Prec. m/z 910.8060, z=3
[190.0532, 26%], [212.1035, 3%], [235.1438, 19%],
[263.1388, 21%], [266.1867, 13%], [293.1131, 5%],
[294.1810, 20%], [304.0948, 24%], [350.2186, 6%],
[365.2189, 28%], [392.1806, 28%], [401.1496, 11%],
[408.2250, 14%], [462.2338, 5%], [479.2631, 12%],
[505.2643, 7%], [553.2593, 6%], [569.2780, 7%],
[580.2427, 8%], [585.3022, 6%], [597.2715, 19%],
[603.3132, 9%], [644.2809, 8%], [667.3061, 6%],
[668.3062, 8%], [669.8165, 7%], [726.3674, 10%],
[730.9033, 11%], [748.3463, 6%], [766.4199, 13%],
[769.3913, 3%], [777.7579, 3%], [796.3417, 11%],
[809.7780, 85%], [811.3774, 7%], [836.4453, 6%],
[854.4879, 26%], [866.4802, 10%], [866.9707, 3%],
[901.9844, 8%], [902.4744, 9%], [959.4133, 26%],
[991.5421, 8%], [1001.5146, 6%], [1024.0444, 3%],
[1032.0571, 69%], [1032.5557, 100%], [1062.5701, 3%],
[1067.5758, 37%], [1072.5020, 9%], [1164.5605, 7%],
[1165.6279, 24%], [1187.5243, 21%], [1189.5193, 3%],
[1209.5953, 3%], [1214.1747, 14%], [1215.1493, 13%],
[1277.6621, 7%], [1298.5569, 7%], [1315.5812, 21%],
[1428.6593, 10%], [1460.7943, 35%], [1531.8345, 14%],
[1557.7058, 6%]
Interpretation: (ac)-M(ox)NPPVAPYATVAPSTLAHPQAQALAR (good, 90%)
Modified residues: acetylation on the N-terminus and oxidation on M1
Theoretical neutral mass: 2729.3959 Da
Precursor mass error: +0.1 ppm
Matched intensity: 63%
Protein: Protein FAM222B (FAM222B, Q8WU58)
Residues: 129-154
Order not shown by the fragments: P4-V5, P7-A9, T10-V11, P13-L16, P19-R26
Annotation:
b1+ 190.0532
int(PPV) 294.1810
b2+ 304.0948
int(PPVA) 365.2189
b3+ 401.1496
int(NPPV) 408.2250
a5+ 569.2780
b5-NH3+ 580.2427
b5+ 597.2715
int(PYATVA) 603.3132
b6+ 668.3062
y14++ 730.9033
y15++ 766.4199
y24+++ 809.7780
y8+ 854.4879
y17++ 866.4802
y9+ 991.5421
y20++ 1032.0571
y20++ iso1 1032.5557
y10+ 1062.5701
y21++ 1067.5758
y23++ 1165.6279
y24++ 1214.1747
y14+ 1460.7943
y15+ 1531.8345

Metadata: This sample is of Homo sapiens origin. The sample: strain: U2OS; treatment: untreated; time: 0 h; extract: His10-SUMO-2 conjugate purification (denaturing). Fragmentation mode: HCD.